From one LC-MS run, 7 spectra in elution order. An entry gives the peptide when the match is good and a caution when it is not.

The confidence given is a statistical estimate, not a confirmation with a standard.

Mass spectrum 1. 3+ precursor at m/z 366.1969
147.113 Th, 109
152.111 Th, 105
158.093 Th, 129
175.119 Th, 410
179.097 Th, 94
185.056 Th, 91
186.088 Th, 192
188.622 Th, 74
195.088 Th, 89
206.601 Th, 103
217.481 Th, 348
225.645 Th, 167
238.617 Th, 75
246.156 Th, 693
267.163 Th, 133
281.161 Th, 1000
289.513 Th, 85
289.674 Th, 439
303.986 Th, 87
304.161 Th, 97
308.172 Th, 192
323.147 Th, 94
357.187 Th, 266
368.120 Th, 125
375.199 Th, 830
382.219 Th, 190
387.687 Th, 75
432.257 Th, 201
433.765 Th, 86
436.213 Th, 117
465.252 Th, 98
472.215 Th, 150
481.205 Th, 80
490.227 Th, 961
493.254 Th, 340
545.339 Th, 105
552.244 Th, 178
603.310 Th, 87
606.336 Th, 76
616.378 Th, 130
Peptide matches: {"DN(+0.98)HLAIERK": "90%"}
Bonds covered: 7 of 8
Ions assigned: [(147.113, "y1"), (152.111, "y2^2"), (289.513, "y7^3"), (368.120, "b3"), (432.257, "y3"), (433.765, "y7^2"), (481.205, "b4"), (545.339, "y4"), (552.244, "b5"), (616.378, "y5")]

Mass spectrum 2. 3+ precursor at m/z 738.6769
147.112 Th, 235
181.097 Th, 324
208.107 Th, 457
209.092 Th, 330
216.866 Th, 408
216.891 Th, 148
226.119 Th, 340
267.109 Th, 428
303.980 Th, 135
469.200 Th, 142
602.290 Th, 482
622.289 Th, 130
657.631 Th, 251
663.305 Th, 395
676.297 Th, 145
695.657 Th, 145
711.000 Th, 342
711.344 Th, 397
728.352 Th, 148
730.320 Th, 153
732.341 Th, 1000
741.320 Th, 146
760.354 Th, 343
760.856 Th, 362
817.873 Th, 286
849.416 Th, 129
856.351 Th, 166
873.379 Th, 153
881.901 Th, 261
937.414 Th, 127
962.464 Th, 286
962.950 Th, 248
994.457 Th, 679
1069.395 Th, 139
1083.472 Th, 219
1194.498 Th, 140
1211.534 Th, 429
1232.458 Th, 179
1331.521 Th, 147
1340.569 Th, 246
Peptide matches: {"QPPQQDARPAEQSLDM(+15.99)EEK via the M+1 peak": "80%"}
Ions assigned: [(147.112, "y1"), (208.107, "b2-18"), (209.092, "b2-17"), (226.119, "b2"), (663.305, "y17^3"), (695.657, "y18^3"), (732.341, "precursor-18^3"), (760.354, "y13^2"), (760.856, "y13^2 13C"), (817.873, "y14^2"), (873.379, "y15-17^2"), (881.901, "y15^2"), (937.414, "y16-17^2"), (994.457, "y17^2")]

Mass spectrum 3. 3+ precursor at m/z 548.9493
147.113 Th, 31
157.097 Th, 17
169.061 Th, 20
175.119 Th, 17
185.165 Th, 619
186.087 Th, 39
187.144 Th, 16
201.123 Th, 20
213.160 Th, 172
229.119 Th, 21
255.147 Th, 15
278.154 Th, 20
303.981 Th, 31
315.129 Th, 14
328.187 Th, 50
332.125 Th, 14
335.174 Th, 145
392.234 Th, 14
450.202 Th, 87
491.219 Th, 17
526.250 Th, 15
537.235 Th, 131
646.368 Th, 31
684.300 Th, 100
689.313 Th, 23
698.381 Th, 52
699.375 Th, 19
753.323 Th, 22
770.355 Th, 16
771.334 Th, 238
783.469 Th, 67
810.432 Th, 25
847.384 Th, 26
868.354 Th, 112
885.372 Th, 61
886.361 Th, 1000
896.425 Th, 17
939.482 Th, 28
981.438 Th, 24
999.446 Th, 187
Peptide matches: {"TIRTPEVSAYSYEK via the M+1 peak": "85%"}
Bonds covered: 5 of 13
Ions assigned: [(147.113, "y1"), (187.144, "a2"), (526.250, "y4"), (689.313, "y5"), (698.381, "b6"), (847.384, "y7")]

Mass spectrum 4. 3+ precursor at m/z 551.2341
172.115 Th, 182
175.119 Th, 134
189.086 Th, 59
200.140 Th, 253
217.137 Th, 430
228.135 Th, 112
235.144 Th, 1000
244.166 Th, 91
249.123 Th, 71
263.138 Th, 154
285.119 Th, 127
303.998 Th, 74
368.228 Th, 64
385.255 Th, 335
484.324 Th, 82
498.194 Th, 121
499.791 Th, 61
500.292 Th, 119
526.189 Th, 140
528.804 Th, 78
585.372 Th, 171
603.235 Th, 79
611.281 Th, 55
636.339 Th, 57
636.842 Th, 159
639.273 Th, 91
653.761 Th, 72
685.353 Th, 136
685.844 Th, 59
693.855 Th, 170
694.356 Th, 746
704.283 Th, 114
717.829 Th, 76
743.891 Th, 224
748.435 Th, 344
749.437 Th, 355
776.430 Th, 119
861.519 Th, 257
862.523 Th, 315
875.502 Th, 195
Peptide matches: {"MITTAC(+57.02)HEFFEHE": "80%"}
Ions assigned: [(217.137, "a2"), (285.119, "y2"), (603.235, "y9^2"), (653.761, "y10^2"), (704.283, "y11^2")]

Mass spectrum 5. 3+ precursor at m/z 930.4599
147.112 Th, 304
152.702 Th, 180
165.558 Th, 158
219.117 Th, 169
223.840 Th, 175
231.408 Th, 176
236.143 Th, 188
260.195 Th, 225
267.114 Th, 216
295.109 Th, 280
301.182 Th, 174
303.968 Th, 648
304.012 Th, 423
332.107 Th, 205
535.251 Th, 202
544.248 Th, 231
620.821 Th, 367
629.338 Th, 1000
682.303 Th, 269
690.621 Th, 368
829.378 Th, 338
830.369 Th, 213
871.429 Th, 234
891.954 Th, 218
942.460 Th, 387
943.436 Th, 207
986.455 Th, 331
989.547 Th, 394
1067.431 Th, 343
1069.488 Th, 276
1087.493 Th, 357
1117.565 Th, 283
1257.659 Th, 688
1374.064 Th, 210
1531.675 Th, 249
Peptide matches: {"LEHYTNIDTISEDPGNTESGILELK via the M+1 peak": "90%"}
Bonds covered: 7 of 24
Ions assigned: [(147.112, "y1"), (260.195, "y2"), (332.107, "internal SED"), (535.251, "b9-18^2"), (544.248, "b9^2"), (620.821, "y12-17^2"), (629.338, "y12^2"), (871.429, "b7"), (986.455, "b8"), (989.547, "y9"), (1069.488, "b9-18"), (1087.493, "b9"), (1257.659, "y12"), (1531.675, "b13")]

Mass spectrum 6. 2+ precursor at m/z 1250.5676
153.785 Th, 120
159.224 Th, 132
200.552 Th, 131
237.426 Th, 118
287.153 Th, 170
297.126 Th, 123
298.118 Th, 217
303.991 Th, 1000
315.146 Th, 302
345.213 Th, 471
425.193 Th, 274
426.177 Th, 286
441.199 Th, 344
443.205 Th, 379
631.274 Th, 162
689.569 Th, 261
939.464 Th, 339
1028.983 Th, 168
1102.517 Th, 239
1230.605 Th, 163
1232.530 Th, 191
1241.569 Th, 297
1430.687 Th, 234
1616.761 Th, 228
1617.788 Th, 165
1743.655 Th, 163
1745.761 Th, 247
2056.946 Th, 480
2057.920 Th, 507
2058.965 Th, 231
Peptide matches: {"QWQPDVEWAEQYGGAVM(+15.99)YPTK via the M+1 peak": "90%"}
Bonds covered: 9 of 20
Ions assigned: [(287.153, "a2"), (298.118, "b2-17"), (315.146, "b2"), (345.213, "y3"), (425.193, "b3-18"), (426.177, "b3-17"), (441.199, "internal PDVE"), (443.205, "b3"), (939.464, "y9"), (1028.983, "y18^2"), (1102.517, "y10"), (1230.605, "y11"), (1241.569, "precursor-17^2"), (1430.687, "y13"), (1616.761, "y14"), (1745.761, "b15"), (2056.946, "y18")]

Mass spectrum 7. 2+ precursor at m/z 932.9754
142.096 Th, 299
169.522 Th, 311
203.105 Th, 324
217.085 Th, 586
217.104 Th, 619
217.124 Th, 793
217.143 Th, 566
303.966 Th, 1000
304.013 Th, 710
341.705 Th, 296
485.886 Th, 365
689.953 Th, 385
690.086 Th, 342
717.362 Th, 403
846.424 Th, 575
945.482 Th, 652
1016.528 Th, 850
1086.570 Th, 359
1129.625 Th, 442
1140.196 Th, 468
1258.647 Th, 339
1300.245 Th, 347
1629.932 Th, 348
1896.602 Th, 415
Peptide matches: {"TTEQFQLAVEALEQEK via the M+1 peak": "90%"}
Bonds covered: 5 of 15
Ions assigned: [(203.105, "b2"), (846.424, "y7"), (945.482, "y8"), (1016.528, "y9"), (1129.625, "y10")]

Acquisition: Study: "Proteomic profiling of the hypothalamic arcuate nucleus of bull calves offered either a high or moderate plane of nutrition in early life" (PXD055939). Derived from Bos taurus. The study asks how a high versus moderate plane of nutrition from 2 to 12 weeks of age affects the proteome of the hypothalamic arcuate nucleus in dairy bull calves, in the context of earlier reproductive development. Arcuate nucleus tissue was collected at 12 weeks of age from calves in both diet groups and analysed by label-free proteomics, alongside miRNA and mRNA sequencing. Conditions of this sample: material: hypothalamic arcuate nucleus. For digestion, trypsin was used. Data were collected with HCD fragmentation on Q Exactive HF.